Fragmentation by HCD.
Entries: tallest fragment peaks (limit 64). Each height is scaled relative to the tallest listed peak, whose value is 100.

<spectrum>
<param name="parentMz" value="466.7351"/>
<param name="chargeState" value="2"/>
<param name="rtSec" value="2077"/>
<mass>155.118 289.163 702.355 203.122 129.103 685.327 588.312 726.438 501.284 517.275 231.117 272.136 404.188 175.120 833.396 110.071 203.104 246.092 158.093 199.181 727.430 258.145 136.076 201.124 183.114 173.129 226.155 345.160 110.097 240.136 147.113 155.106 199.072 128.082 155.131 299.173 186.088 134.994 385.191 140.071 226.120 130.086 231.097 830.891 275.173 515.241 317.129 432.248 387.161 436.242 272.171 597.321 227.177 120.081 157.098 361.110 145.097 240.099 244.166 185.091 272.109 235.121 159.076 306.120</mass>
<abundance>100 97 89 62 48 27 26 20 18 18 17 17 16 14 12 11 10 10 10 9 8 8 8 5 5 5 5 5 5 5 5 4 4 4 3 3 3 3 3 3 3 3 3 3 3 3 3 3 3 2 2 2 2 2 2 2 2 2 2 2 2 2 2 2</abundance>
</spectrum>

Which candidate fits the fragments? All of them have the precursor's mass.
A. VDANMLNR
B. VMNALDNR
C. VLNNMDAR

Choose B, VMNALDNR. Match counts for b and y ions: 3 for A, 9 for B and 2 for C.

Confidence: confident
Ions assigned: 158.093 -> y1-NH3, 175.120 -> y1, 186.088 -> internal NA, 203.122 -> a2, 231.117 -> b2, 246.092 -> internal MN, 272.136 -> y2-NH3, 289.163 -> y2, 299.173 -> internal NAL, 317.129 -> internal MNA, 345.160 -> b3, 387.161 -> y3-NH3, 404.188 -> y3, 517.275 -> y4, 588.312 -> y5, 685.327 -> y6-NH3, 702.355 -> y6, 833.396 -> y7